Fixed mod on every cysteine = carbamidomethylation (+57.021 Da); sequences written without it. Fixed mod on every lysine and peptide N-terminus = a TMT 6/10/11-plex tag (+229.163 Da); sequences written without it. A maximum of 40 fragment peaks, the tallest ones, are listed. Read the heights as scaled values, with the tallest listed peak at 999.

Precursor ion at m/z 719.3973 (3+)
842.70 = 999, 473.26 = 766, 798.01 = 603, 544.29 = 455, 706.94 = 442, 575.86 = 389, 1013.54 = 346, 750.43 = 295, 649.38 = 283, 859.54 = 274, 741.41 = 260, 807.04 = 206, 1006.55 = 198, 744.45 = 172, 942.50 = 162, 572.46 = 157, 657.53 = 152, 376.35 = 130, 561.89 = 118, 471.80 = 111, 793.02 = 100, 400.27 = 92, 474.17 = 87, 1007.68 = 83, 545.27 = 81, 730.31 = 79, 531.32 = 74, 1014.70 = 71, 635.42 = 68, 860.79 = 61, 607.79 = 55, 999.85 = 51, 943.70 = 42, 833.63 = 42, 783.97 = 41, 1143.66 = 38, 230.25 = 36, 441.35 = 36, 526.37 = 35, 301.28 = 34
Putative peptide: NEEGALVAHFDSIAPK
Assignment confidence: 99%
Elemental formula: C91[13C]8H156N22[15N]2O29
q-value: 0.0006
Ion assignments: 376.35 is y1, 544.29 is y3, 744.45 is y5, 859.54 is y6, 1006.55 is y7, 1143.66 is y8, 572.46 is y8(2+), 607.79 is y9(2+), 730.31 is b5, 942.50 is b7, 471.80 is b7(2+), 1013.54 is b8, 575.86 is b9(2+), 649.38 is b10(2+), 706.94 is b11(2+), 750.43 is b12(2+), 807.04 is b13(2+), 526.37 is y3-H2O, 798.01 is b13-H2O(2+), 473.26 is b2 or y2, 657.53 is y4 or y10(2+), 842.70 is y14(2+) or b14(2+), 545.27 is y3 M+1, 1007.68 is y7 M+1, 1014.70 is b8 M+1

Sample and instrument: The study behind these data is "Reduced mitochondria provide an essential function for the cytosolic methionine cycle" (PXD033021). Origin (species): Paratrimastix pyriformis. Experimental condition: material: cells; tmt channels: differential centrifugation subcellular fractions (LOPIT). enzyme=trypsin. MS/MS on Orbitrap Fusion, fragmentation by CID. Fragment m/z values are accurate only to about 0.5.